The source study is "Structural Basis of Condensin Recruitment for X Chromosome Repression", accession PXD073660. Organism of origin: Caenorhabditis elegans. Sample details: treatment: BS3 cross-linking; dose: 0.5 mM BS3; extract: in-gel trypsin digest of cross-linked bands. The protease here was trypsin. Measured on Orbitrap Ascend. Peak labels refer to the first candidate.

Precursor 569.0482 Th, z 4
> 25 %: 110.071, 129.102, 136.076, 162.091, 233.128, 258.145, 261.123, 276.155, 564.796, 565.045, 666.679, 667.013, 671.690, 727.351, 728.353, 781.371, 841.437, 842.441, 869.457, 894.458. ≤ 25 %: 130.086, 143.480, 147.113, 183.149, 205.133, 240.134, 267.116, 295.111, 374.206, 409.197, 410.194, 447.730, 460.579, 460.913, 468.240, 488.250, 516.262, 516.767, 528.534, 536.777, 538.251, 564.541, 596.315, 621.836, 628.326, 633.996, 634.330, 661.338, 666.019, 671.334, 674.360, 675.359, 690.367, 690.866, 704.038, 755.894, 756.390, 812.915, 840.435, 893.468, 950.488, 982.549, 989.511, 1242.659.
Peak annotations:
y1 147.11
y2 276.16
y4 538.25
y6 781.37
y7 894.46
y7²⁺ 447.73
y8²⁺ 516.26
y14²⁺ 893.47
y15²⁺ 950.49
y15³⁺ 634.00
y16³⁺ 671.69
b2 261.12
b3 374.21
b4 488.25
b7²⁺ 468.24
b8²⁺ 516.77
b10 1242.66
b10²⁺ 621.84
b11²⁺ 690.37
b11³⁺ 460.58
b16³⁺ 666.68
y1-H2O 129.10
y1-NH3 130.09
y2-H2O 258.15
y11-NH3²⁺ 661.34
a1 162.09
a2 233.13
precursor-H2O⁴⁺ 564.54
precursor-NH3⁴⁺ 564.80
H immonium 110.07
Y immonium 136.08
b11³⁺ isotope 460.91
precursor-NH3⁴⁺ isotope 565.05
y15³⁺ isotope 634.33
b16³⁺ isotope 667.01
b11²⁺ isotope 690.87
ID: [Delta:H(2)C(2)]-YALNYQRPPLHIDKFDEK
Conf.: 80%
Other candidates: n/a
Neutral mass: 2272.164 Da